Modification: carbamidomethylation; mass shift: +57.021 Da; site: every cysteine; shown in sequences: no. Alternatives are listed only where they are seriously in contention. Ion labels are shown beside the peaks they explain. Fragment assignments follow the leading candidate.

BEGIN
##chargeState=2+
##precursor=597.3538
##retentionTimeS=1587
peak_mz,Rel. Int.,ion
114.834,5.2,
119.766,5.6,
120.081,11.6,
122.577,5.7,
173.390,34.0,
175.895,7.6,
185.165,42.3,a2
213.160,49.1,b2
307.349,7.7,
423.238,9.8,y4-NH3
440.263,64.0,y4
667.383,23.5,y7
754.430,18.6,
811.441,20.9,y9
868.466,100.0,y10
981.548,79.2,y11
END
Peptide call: VLLGGSAGVPPAR
Estimated probability: 99%
Modifications: none
Mass error: +0.2 ppm
Explained intensity: 80%
Bond coverage: 5 of 12
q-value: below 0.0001
Protein: Alanine dehydrogenase 1 (ald, A0A0D8FYF4)
Neutral mass: 1192.693 Da
Peptide ends: one end was not made by the enzyme

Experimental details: The sample material stems from Ferrimicrobium acidiphilum DSM 19497. Conditions of this sample: run type: fraction series; strain: DSM 19497; material: cells; fraction: basic reverse phase fraction 11. Enzyme: trypsin. Instrument and fragmentation method: Orbitrap Fusion, HCD.